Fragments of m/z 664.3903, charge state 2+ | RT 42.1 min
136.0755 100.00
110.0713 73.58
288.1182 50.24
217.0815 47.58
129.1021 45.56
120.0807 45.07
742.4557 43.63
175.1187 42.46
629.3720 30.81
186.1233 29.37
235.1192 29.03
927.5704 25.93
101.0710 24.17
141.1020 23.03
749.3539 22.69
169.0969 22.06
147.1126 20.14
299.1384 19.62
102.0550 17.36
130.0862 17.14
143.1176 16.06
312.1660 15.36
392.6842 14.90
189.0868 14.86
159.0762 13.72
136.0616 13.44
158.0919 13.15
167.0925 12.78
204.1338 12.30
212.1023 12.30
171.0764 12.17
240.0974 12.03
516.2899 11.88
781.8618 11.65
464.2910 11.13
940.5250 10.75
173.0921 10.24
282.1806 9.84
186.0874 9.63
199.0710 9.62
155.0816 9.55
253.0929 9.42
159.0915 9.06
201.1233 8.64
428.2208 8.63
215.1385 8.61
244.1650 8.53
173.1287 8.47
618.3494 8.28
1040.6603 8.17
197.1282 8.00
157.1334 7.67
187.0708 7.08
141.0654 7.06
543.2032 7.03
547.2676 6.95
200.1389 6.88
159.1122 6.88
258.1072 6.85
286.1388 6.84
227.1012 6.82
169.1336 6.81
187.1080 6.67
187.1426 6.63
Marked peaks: {"175.1187": "y1 +R", "516.2899": "y4 +NNI", "629.3720": "y5 +L", "742.4557": "y6 +I", "927.5704": "y7 +K[Carbamidomethyl]", "464.2910": "y7++", "1040.6603": "y8 +L", "217.0815": "b2 +SE", "288.1182": "b3 +A", "158.0919": "y1-NH3", "199.0710": "b2-H2O", "189.0868": "a2", "102.0550": "E immonium"}
Peptide call: SEALK[Carbamidomethyl]ILNNIR
Posterior probability: 0.90
Modified residues: carbamidomethylation on K5
Precursor mass error: +3.1 ppm
Share of listed intensity explained: 28%
Bonds covered: 7 of 10
Protein's organism: Escherichia coli
Observed mass: 1326.766 Da

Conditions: The material is from Escherichia coli. The proteins underwent trypsin digestion. Spectra were acquired by HCD fragmentation; the instrument was Q Exactive.